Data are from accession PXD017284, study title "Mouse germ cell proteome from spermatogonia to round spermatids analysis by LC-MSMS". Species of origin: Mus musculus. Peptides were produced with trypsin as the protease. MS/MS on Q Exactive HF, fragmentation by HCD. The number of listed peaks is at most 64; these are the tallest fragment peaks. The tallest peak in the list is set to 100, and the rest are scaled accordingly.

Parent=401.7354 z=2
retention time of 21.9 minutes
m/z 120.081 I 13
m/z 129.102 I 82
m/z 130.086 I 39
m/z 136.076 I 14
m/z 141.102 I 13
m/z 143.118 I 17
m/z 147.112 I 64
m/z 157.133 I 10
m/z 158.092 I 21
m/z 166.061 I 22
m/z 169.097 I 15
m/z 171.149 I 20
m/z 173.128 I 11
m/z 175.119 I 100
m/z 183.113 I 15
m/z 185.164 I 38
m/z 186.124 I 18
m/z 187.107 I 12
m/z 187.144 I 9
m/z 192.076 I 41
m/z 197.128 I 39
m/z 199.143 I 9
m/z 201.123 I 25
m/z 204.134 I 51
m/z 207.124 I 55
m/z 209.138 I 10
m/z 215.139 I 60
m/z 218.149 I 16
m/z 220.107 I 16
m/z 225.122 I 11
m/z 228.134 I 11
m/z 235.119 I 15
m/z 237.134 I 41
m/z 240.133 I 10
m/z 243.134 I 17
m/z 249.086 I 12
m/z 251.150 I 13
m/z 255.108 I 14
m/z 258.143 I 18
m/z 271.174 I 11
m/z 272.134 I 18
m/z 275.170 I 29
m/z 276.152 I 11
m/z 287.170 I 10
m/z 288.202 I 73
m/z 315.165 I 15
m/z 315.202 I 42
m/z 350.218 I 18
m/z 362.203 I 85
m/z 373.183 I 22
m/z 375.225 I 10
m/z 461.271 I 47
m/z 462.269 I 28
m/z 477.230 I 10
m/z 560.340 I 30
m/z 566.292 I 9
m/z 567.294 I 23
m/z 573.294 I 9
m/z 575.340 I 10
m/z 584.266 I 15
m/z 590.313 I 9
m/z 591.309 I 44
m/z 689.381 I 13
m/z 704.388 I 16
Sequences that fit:
1. ELVVSAGK (confident)
Molecular formula: C35H63N9O12; Explained intensity: 35%; Bond coverage: 6 of 7; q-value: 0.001; Precursor neutral mass: 801.456 Da; Residues the ladder does not order: E1-L2
Annotation:
m/z 120.081 I 13 ann unassigned
m/z 129.102 I 82 ann y1-H2O
m/z 130.086 I 39 ann y1-NH3
m/z 136.076 I 14 ann unassigned
m/z 141.102 I 13 ann unassigned
m/z 143.118 I 17 ann unassigned
m/z 147.112 I 64 ann y1
m/z 157.133 I 10 ann unassigned
m/z 158.092 I 21 ann unassigned
m/z 166.061 I 22 ann unassigned
m/z 169.097 I 15 ann unassigned
m/z 171.149 I 20 ann unassigned
m/z 173.128 I 11 ann unassigned
m/z 175.119 I 100 ann unassigned
m/z 183.113 I 15 ann unassigned
m/z 185.164 I 38 ann unassigned
m/z 186.124 I 18 ann y2-H2O
m/z 187.107 I 12 ann y2-NH3
m/z 187.144 I 9 ann unassigned
m/z 192.076 I 41 ann unassigned
m/z 197.128 I 39 ann unassigned
m/z 199.143 I 9 ann unassigned
m/z 201.123 I 25 ann unassigned
m/z 204.134 I 51 ann y2
m/z 207.124 I 55 ann unassigned
m/z 209.138 I 10 ann unassigned
m/z 215.139 I 60 ann a2
m/z 218.149 I 16 ann unassigned
m/z 220.107 I 16 ann unassigned
m/z 225.122 I 11 ann b2-H2O
m/z 228.134 I 11 ann unassigned
m/z 235.119 I 15 ann unassigned
m/z 237.134 I 41 ann unassigned
m/z 240.133 I 10 ann unassigned
m/z 243.134 I 17 ann b2
m/z 249.086 I 12 ann unassigned
m/z 251.150 I 13 ann unassigned
m/z 255.108 I 14 ann unassigned
m/z 258.143 I 18 ann y3-NH3
m/z 271.174 I 11 ann unassigned
m/z 272.134 I 18 ann unassigned
m/z 275.170 I 29 ann y3
m/z 276.152 I 11 ann unassigned
m/z 287.170 I 10 ann unassigned
m/z 288.202 I 73 ann unassigned
m/z 315.165 I 15 ann VSAG internal
m/z 315.202 I 42 ann unassigned
m/z 350.218 I 18 ann unassigned
m/z 362.203 I 85 ann y4
m/z 373.183 I 22 ann unassigned
m/z 375.225 I 10 ann unassigned
m/z 461.271 I 47 ann y5
m/z 462.269 I 28 ann unassigned
m/z 477.230 I 10 ann unassigned
m/z 560.340 I 30 ann y6
m/z 566.292 I 9 ann unassigned
m/z 567.294 I 23 ann unassigned
m/z 573.294 I 9 ann unassigned
m/z 575.340 I 10 ann unassigned
m/z 584.266 I 15 ann unassigned
m/z 590.313 I 9 ann unassigned
m/z 591.309 I 44 ann unassigned
m/z 689.381 I 13 ann unassigned
m/z 704.388 I 16 ann unassigned